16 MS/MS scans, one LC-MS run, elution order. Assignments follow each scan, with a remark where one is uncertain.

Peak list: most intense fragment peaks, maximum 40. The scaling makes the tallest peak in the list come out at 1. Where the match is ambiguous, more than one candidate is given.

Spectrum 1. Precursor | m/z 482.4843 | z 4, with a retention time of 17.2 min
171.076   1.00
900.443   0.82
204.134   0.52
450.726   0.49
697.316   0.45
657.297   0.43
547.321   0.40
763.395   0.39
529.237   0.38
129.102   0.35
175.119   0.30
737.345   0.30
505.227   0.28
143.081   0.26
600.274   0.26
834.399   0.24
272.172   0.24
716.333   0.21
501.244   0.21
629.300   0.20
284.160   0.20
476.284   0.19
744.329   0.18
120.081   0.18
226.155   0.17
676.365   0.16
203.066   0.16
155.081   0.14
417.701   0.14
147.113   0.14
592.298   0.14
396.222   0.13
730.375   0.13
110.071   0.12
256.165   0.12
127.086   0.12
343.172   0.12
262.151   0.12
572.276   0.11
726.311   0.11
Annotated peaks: y1-H2O+ = 129.102 | y1+ = 147.113 | y2+ = 204.134 | internal-P[Oxidation]GI = 284.160 | b3+ = 343.172 | internal-P[Oxidation]GPK = 396.222 | y9++ = 450.726 | a5+ = 501.244 | y5+ = 505.227 | b5+ = 529.237 | a6+ = 572.276 | y12++ = 592.298 | b6+ = 600.274 | a7+ = 629.300 | b7+ = 657.297 | a8+ = 716.333 | b8-H2O+ = 726.311 | y7+ = 730.375 | b8+ = 744.329 | y9+ = 900.443
ID: GERGEAGSP[Oxidation]GIP[Oxidation]GPKGEDGK 70%
Precursor neutral mass: 1925.908 Da

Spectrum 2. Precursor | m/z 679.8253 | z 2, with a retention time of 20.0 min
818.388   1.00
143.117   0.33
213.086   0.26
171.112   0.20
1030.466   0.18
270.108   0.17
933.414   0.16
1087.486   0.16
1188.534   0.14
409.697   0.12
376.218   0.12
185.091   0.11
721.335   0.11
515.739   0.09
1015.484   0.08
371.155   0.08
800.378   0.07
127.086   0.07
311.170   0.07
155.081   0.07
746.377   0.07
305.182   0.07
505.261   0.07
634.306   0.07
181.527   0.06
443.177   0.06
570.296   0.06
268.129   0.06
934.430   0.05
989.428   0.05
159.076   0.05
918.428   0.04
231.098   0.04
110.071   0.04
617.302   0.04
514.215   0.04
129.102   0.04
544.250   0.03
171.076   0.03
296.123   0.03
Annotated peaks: internal-GP-CO = 127.086 | y1-H2O+ = 129.102 | a2+ = 143.117 | internal-GP = 155.081 | internal-TG = 159.076 | b2+ = 171.112 | internal-PS = 185.091 | internal-PD = 213.086 | internal-GPD = 270.108 | y3+ = 305.182 | b4-H2O+ = 311.170 | internal-TGPD = 371.155 | y4+ = 376.218 | y8++ = 409.697 | internal-PSEE = 443.177 | y5+ = 505.261 | internal-PSEEA = 514.215 | y10++ = 515.739 | y11++ = 544.250 | y6+ = 634.306 | y7+ = 721.335 | y8-H2O+ = 800.378 | y8+ = 818.388 | y9+ = 933.414 | y10+ = 1030.466 | y11+ = 1087.486 | y12+ = 1188.534
ID: AVTGPDPSEEAGTK 99%
Mods: none
Calculated mass: 1357.6361 Da
Species: Mus musculus
Precursor neutral mass: 1357.636 Da
Residues the ladder does not order: A1-V2, G12-K14

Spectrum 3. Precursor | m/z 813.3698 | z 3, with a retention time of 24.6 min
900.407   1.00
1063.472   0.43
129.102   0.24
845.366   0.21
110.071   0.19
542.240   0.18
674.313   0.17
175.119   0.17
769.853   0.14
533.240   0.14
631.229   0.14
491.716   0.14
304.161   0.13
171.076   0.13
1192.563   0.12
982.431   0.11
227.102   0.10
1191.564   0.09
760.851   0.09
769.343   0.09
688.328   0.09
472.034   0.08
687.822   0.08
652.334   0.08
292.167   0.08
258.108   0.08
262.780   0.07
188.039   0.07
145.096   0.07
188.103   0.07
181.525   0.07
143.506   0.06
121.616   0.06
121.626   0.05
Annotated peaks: immonium H = 110.071 | y1+ = 175.119 | internal-PE = 227.102 | internal-YK = 292.167 | y2+ = 304.161 | b8++ = 491.716 | b9-H2O++ = 533.240 | b9++ = 542.240 | b5+ = 631.229 | y6+ = 674.313 | b11++ = 687.822 | b11++ 13C = 688.328 | b12++ = 769.343 | b7+ = 845.366 | y8+ = 900.407 | b8+ = 982.431 | y9+ = 1063.472 | y10+ = 1191.564 | y10+ 13C = 1192.563
ID: DDREDITHTYKYPEGSPEER picked at isotope +1 99%
Mods: none
Calculated mass: 2436.0830 Da
Species: Mus musculus
Precursor neutral mass: 2437.088 Da (M+1 peak)
Residues the ladder does not order: D1-D5, I6-T7, P13-E14, G15-E18

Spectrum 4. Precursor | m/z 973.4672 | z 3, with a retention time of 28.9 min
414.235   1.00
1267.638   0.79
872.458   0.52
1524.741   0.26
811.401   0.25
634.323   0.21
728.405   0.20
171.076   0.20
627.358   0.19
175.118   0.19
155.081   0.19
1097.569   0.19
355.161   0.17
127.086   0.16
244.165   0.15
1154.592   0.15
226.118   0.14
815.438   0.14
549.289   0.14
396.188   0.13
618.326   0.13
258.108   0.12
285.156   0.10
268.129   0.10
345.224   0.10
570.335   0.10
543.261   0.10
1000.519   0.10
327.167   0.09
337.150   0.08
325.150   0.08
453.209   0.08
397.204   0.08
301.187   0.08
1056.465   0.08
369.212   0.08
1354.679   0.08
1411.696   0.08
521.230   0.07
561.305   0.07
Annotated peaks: a2+ = 127.086 | b2+ = 155.081 | internal-GP[Oxidation] = 171.076 | y1+ = 175.118 | internal-PQ = 226.118 | internal-SGP[Oxidation] = 258.108 | internal-GPP[Oxidation] = 268.129 | internal-GPP[Oxidation]G = 325.150 | y3+ = 345.224 | internal-PP[Oxidation]GS = 355.161 | internal-P[Oxidation]GPQ = 396.188 | b6-H2O+ = 453.209 | y11++ = 549.289 | y5+ = 570.335 | y6+ = 627.358 | y13++ = 634.323 | y7+ = 728.405 | y17++ = 811.401 | y8+ = 815.438 | y9+ = 872.458 | y10+ = 1000.519 | b13+ = 1056.465 | y11+ = 1097.569 | y12+ = 1154.592 | y13+ = 1267.638 | y14+ = 1354.679 | y15+ = 1411.696 | y16+ = 1524.741
ID: GPTGSAGTSGP[Oxidation]P[Oxidation]GLAGPP[Oxidation]GSP[Oxidation]GPQGSTGPQGIR 60%
Precursor neutral mass: 2917.380 Da

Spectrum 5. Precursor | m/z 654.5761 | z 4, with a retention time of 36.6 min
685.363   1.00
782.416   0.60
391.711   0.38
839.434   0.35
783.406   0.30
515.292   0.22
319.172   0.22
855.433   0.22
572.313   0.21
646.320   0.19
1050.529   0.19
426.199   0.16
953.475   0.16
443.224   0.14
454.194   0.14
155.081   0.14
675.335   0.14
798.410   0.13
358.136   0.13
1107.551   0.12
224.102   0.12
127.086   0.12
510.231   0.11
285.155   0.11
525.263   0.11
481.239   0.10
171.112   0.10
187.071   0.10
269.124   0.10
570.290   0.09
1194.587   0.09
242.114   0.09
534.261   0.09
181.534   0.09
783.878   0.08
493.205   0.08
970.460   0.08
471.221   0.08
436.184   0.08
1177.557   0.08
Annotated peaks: internal-GP-CO = 127.086 | internal-GP = 155.081 | internal-GI = 171.112 | b2+ = 187.071 | internal-GPS-H2O = 224.102 | internal-GPS = 242.114 | internal-GPN = 269.124 | internal-NGI = 285.155 | y3+ = 319.172 | b4+ = 358.136 | y8++ = 391.711 | a5+ = 443.224 | b5-NH3+ = 454.194 | b5+ = 471.221 | internal-PSGPNG = 510.231 | y5+ = 515.292 | b6+ = 570.290 | y6+ = 572.313 | y14++ = 646.320 | y7+ = 685.363 | y8+ = 782.416 | y9+ = 839.434 | y10+ = 953.475 | y11+ = 1050.529 | y12+ = 1107.551 | y13-NH3+ = 1177.557 | y13+ = 1194.587
ID: GENGIVGPTGSVGAAGPSGPNGPP[Oxidation]GPVGSR 90%
Mods: oxidation on P24
Calculated mass: 2614.2736 Da
Species: Mus musculus
Precursor neutral mass: 2614.275 Da
Residues the ladder does not order: G1-E2, N3-G4, G7-G16, P26-V27, G28-R30

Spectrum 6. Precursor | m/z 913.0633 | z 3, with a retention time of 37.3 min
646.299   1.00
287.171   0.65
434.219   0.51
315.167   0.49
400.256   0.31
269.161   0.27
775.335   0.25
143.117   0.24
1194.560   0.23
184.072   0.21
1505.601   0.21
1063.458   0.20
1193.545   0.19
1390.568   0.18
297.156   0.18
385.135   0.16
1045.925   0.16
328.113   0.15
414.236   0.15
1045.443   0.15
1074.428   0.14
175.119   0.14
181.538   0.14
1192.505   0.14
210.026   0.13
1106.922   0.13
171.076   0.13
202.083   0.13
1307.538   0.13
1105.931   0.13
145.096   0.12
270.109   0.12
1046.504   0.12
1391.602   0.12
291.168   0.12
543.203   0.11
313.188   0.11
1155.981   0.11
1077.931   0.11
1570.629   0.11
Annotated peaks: y1+ = 175.119 | b3-H2O+ = 184.072 | b3+ = 202.083 | internal-GPD = 270.109 | a4+ = 287.171 | b4-H2O+ = 297.156 | b4+ = 315.167 | internal-PDD = 328.113 | internal-GPDD = 385.135 | y3+ = 434.219 | y5+ = 646.299 | y6+ = 775.335 | y8-H2O+ = 1045.443 | y8+ = 1063.458 | y19++ = 1105.931 | y9+ = 1192.505 | y10+ = 1307.538 | y11-CH4SO+ = 1390.568 | y12-CH4SO+ = 1505.601
ID: GSGIIVGPDDSAVDM[Oxidation]DEC[Carbamidomethyl]KEPDVC[Carbamidomethyl]R 50% or GSGIIVGP[Oxidation]DDSAVDMDEC[Carbamidomethyl]KEPDVC[Carbamidomethyl]R 40%
Species: Mus musculus
Precursor neutral mass: 2736.168 Da

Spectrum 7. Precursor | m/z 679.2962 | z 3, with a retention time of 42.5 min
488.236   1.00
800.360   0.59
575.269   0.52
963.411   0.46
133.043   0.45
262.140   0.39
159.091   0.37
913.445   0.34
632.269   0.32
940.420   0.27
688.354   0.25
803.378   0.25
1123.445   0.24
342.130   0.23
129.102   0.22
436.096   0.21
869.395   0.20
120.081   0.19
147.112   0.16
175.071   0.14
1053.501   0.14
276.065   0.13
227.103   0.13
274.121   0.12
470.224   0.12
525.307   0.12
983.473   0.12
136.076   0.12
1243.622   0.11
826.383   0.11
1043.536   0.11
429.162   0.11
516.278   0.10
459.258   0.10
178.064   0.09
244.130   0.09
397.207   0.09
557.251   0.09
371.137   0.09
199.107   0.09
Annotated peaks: y1-H2O+ = 129.102 | immonium C(cam) = 133.043 | y1+ = 147.112 | immonium W = 159.091 | a2+ = 175.071 | internal-PE-CO = 199.107 | internal-PE = 227.103 | y2-H2O+ = 244.130 | y2+ = 262.140 | internal-SW = 274.121 | internal-C[Carbamidomethyl]D = 276.065 | internal-PED = 342.130 | b3-H2O+ = 371.137 | internal-DPAL = 397.207 | internal-SPED = 429.162 | internal-C[Carbamidomethyl]C[Carbamidomethyl]D = 436.096 | y4-H2O+ = 470.224 | y4+ = 488.236 | y5-H2O+ = 557.251 | y5+ = 575.269 | b5+ = 632.269 | y6+ = 688.354 | b7+ = 800.360 | y7+ = 803.378 | b8+ = 913.445 | y8+ = 963.411 | y9+ = 1123.445
ID: N[Deamidated]SWKDPALC[Carbamidomethyl]C[Carbamidomethyl]DLSPEDK 95%
Mods: deamidation on N1, carbamidomethylation on C9 and carbamidomethylation on C10
Calculated mass: 2034.8663 Da
Precursor neutral mass: 2034.867 Da
Residues the ladder does not order: N1-D5, P6-A7, P14-E15

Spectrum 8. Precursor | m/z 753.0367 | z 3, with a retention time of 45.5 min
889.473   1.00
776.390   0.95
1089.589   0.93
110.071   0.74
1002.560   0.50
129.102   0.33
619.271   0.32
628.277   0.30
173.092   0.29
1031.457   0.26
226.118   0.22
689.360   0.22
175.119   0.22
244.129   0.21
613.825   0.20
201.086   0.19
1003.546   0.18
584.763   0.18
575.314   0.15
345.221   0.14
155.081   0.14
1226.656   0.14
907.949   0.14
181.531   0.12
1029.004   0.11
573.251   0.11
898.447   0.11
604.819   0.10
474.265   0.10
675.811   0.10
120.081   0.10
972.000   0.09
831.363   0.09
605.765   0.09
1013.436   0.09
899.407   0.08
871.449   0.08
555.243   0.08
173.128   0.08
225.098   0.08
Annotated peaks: immonium H = 110.071 | a2+ = 173.092 | y1+ = 175.119 | b2+ = 201.086 | internal-HS = 225.098 | internal-DK = 244.129 | y3+ = 345.221 | y4+ = 474.265 | b5-H2O+ = 555.243 | b5+ = 573.251 | y5+ = 575.314 | b10++ = 584.763 | y11-H2O++ = 604.819 | y11++ = 613.825 | b11-H2O++ = 619.271 | b11++ = 628.277 | b12-H2O++ = 675.811 | y6+ = 689.360 | y7+ = 776.390 | y8-H2O+ = 871.449 | y8+ = 889.473 | y16-H2O++ = 898.447 | y9+ = 1002.560 | b9-H2O+ = 1013.436 | y18++ = 1029.004 | b9+ = 1031.457 | y10+ = 1089.589 | y11+ = 1226.656
ID: AEDKEEESLHSIISNTEAVR 99%
Mods: none
Calculated mass: 2256.0870 Da
Species: Mus musculus
Precursor neutral mass: 2256.088 Da
Residues the ladder does not order: A1-E2, D3-E5, E6-L9, A18-V19

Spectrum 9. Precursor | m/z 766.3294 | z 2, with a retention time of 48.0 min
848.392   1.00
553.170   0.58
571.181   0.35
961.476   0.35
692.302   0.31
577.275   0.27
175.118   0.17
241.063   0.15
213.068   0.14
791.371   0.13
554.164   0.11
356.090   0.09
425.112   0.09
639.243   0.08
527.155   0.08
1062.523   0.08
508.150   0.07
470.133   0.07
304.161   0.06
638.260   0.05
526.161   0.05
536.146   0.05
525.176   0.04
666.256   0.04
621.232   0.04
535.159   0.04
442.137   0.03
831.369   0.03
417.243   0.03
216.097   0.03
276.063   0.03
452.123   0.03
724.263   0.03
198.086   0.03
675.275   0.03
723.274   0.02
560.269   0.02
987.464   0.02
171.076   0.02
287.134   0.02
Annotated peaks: y1+ = 175.118 | internal-NT-H2O = 198.086 | a2+ = 213.068 | internal-NT = 216.097 | b2+ = 241.063 | internal-DC[Carbamidomethyl] = 276.063 | y2-NH3+ = 287.134 | y2+ = 304.161 | b3+ = 356.090 | y3+ = 417.243 | a4+ = 442.137 | b4-H2O+ = 452.123 | b4+ = 470.133 | b5-H2O+ = 553.170 | b5+ = 571.181 | y4+ = 577.275 | b6-H2O+ = 666.256 | y5-NH3+ = 675.275 | y5+ = 692.302 | b7-H2O+ = 723.274 | b7-NH3+ = 724.263 | y6+ = 791.371 | y7-NH3+ = 831.369 | y7+ = 848.392 | y8+ = 961.476 | y9+ = 1062.523
ID: C[Pyro-carbamidomethyl]PDNTLGVDC[Carbamidomethyl]IER 75%
Precursor neutral mass: 1530.644 Da

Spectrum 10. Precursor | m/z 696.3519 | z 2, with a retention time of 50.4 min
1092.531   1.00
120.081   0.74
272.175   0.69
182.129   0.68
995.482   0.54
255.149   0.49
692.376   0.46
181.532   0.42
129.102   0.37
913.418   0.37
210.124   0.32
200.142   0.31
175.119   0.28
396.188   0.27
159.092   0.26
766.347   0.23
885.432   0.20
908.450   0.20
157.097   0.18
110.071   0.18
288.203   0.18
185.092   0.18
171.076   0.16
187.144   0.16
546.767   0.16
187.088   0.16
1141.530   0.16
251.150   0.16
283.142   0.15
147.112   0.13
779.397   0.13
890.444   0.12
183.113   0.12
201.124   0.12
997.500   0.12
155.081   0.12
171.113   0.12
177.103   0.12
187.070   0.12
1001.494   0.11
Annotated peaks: immonium W = 159.092 | y1+ = 175.119 | a2+ = 272.175 | y10++ = 546.767 | y6+ = 692.376 | y7+ = 779.397 | y8-H2O+ = 890.444 | y8+ = 908.450 | y9+ = 995.482 | b9+ = 997.500 | y10+ = 1092.531
ID: WLPST[Formyl]SPVTGYR 70% or WLPSTS[Formyl]PVTGYR 10% or WLPS[Formyl]TSPVTGYR 5%
Species: Mus musculus
Precursor neutral mass: 1390.689 Da

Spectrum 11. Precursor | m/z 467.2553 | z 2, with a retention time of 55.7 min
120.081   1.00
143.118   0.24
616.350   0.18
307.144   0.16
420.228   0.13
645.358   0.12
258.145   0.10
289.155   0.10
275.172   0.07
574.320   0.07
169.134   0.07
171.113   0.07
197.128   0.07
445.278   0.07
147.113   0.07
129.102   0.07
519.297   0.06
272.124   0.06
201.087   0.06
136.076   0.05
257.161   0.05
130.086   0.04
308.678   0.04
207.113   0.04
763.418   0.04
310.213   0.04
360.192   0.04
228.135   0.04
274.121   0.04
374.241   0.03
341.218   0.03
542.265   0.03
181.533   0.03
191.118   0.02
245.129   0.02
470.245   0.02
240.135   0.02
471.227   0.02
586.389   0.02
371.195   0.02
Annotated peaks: immonium F = 120.081 | y1-H2O+ = 129.102 | y1-NH3+ = 130.086 | internal-AV-CO = 143.118 | y1+ = 147.113 | internal-AV = 171.113 | internal-AE = 201.087 | internal-VQ = 228.135 | y2-H2O+ = 257.161 | y2-NH3+ = 258.145 | internal-AEA = 272.124 | y2+ = 275.172 | b2+ = 289.155 | b3+ = 360.192 | internal-AEAV = 371.195 | y3+ = 374.241 | y4+ = 445.278 | b4-H2O+ = 471.227 | b5-H2O+ = 542.265 | y5+ = 574.320 | y6+ = 645.358
ID: [Formyl]-LFAEAVQK 85%
Mods: formylation on the N-terminus
Calculated mass: 932.4967 Da
Species: Mus musculus
Precursor neutral mass: 932.496 Da
Residues the ladder does not order: L1-F2

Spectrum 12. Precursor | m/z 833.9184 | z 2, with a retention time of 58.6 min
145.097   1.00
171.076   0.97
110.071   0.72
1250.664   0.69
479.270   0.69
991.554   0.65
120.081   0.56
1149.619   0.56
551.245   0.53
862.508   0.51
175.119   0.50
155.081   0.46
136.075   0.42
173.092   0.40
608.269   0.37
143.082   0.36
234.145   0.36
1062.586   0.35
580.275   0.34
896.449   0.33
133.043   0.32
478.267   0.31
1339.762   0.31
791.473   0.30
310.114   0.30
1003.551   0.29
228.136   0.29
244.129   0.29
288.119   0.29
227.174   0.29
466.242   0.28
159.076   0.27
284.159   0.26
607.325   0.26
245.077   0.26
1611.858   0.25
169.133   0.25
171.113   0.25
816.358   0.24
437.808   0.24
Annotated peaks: immonium Y = 136.075 | a2+ = 145.097 | b2-H2O+ = 155.081 | b2+ = 173.092 | y1+ = 175.119 | b3+ = 288.119 | y6+ = 791.473 | y7+ = 862.508 | y8+ = 991.554 | y9+ = 1062.586 | y10+ = 1149.619 | y11+ = 1250.664
ID: TAN[Deamidated]ETSAEAYNLLLR 90%
Mods: deamidation on N3
Calculated mass: 1665.8210 Da
Species: Mus musculus
Precursor neutral mass: 1665.822 Da
Residues the ladder does not order: T1-A2, Y10-L14

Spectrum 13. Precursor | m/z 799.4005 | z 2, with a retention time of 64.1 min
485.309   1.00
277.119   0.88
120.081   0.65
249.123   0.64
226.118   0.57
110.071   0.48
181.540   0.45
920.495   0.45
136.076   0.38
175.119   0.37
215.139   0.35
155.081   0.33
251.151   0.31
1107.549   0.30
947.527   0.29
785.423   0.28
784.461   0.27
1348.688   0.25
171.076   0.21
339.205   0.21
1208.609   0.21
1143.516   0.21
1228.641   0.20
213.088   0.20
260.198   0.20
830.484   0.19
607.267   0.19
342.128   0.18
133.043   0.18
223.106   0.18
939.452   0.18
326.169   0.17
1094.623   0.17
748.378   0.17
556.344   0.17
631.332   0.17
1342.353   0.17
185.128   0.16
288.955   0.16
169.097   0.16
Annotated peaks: immonium F = 120.081 | immonium C(cam) = 133.043 | immonium Y = 136.076 | internal-AP = 169.097 | internal-LA = 185.128 | internal-LT = 215.139 | internal-PQ = 226.118 | a2+ = 249.123 | y2+ = 260.198 | b2+ = 277.119 | internal-PQI = 339.205 | y4+ = 485.309 | y5+ = 556.344 | y7+ = 784.461 | y8+ = 947.527 | y9+ = 1107.549 | y10+ = 1208.609
ID: FELTC[Carbamidomethyl]YS[Formyl]LAPQIK 90%
Mods: carbamidomethylation on C5 and formylation on S7
Calculated mass: 1596.7858 Da
Species: Mus musculus
Precursor neutral mass: 1596.786 Da
Residues the ladder does not order: F1-E2, S7-L8, P10-Q11, I12-K13

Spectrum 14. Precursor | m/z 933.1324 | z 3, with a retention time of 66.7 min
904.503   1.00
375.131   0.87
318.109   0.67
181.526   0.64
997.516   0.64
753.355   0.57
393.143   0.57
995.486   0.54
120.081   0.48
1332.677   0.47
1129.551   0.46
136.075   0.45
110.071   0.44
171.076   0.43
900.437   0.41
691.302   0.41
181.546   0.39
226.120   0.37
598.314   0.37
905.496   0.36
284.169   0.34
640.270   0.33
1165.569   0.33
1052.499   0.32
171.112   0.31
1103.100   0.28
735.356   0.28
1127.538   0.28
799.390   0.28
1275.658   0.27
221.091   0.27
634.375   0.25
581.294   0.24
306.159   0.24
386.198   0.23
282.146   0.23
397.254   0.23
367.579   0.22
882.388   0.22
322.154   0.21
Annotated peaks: immonium H = 110.071 | immonium F = 120.081 | y2+ = 284.169 | y3+ = 397.254 | b6+ = 640.270 | b7-H2O+ = 735.356 | b7+ = 753.355 | y7+ = 799.390 | y8+ = 900.437 | b9+ = 995.486 | b10+ = 1052.499 | y10+ = 1129.551 | b11+ = 1165.569 | b12-H2O+ = 1275.658
ID: GDTHTQILEGLQFNLTQTSEADIHK picked at isotope +1 90%
Mods: none
Calculated mass: 2795.3726 Da
Precursor neutral mass: 2796.375 Da (M+1 peak)
Residues the ladder does not order: G1-Q6, L8-E9, Q12-L15, T16-Q17, S19-D22, H24-K25

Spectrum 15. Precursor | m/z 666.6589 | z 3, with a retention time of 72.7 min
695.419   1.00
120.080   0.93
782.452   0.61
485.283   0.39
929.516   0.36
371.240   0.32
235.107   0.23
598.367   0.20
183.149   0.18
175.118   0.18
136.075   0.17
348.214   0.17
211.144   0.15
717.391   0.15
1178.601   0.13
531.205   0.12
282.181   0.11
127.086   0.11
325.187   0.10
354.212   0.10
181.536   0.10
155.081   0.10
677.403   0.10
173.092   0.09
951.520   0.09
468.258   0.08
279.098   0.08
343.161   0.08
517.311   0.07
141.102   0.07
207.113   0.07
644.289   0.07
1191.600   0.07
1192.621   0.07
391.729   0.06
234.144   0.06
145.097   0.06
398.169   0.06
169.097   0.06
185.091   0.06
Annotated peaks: immonium F = 120.080 | immonium Y = 136.075 | a2+ = 145.097 | b2-H2O+ = 155.081 | b2+ = 173.092 | y1+ = 175.118 | internal-PL-CO = 183.149 | internal-SP = 185.091 | internal-FS-CO = 207.113 | internal-PL = 211.144 | internal-FS = 235.107 | internal-YN[Deamidated] = 279.098 | internal-PLN = 325.187 | internal-NDI = 343.161 | y6++ = 348.214 | y3-NH3+ = 354.212 | y3+ = 371.240 | y7++ = 391.729 | b4-H2O+ = 398.169 | y4-NH3+ = 468.258 | y4+ = 485.283 | b5+ = 531.205 | y5+ = 598.367 | b6+ = 644.289 | y6+ = 695.419 | y7+ = 782.452 | y8+ = 929.516
ID: ATENDIYN[Deamidated]FFSPLNPVR 95%
Mods: deamidation on N8
Calculated mass: 1996.9531 Da
Precursor neutral mass: 1996.955 Da
Residues the ladder does not order: A1-T2, E3-D5, Y7-F9, P15-V16

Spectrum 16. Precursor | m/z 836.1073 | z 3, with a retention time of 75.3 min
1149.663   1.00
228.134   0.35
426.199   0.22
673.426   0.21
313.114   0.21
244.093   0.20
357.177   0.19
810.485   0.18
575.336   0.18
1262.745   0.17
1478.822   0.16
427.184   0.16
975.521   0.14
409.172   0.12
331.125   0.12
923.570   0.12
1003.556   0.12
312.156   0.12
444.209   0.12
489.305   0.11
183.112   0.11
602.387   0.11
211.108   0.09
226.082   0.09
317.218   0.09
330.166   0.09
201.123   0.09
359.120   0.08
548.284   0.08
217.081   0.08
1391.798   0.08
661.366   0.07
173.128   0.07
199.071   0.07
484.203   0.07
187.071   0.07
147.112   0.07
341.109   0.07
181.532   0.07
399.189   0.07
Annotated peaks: y1+ = 147.112 | internal-SI-CO = 173.128 | internal-SI-H2O = 183.112 | internal-GQ[Deamidated] = 187.071 | internal-ES-H2O = 199.071 | internal-SI = 201.123 | b2-NH3+ = 211.108 | internal-ES = 217.081 | internal-NE-H2O = 226.082 | b2+ = 228.134 | internal-NE = 244.093 | internal-ESI-H2O = 312.156 | internal-NES-H2O = 313.114 | y3+ = 317.218 | internal-ESI = 330.166 | internal-NES = 331.125 | b3+ = 357.177 | internal-GQ[Deamidated]GD = 359.120 | b4-H2O+ = 426.199 | b4-NH3+ = 427.184 | b4+ = 444.209 | y5+ = 489.305 | internal-PELHA = 548.284 | y11++ = 575.336 | y6+ = 602.387 | internal-PELHAL = 661.366 | y7+ = 673.426 | y8+ = 810.485 | y9+ = 923.570 | y19++ = 975.521 | y11+ = 1149.663 | y12+ = 1262.745 | y13+ = 1391.798 | y14+ = 1478.822
ID: INESIGQ[Deamidated]GDLSELPELHALTAGLK 90%
Mods: deamidation on Q7
Calculated mass: 2505.2962 Da
Precursor neutral mass: 2505.300 Da
Residues the ladder does not order: I1-N2, G6-L10, P14-E15, T20-A21, G22-L23

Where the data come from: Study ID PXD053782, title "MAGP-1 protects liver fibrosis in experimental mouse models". Source organism: Mus musculus. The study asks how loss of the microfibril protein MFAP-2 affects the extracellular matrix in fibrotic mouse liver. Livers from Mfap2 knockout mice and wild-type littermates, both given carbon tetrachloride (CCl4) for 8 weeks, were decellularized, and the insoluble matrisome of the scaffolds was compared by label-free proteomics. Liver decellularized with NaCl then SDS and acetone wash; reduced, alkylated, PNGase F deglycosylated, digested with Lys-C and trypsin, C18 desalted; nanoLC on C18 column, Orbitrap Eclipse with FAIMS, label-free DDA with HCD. Recorded for this sample: material: liver extracellular matrix scaffold; genotype: wild type (Mfap2+/+ littermate); treatment: carbon tetrachloride (CCl4) injection; time: 8 weeks of CCl4; extract: decellularized insoluble matrix, in-solution digest. The digest was prepared with trypsin. Fragmented by HCD.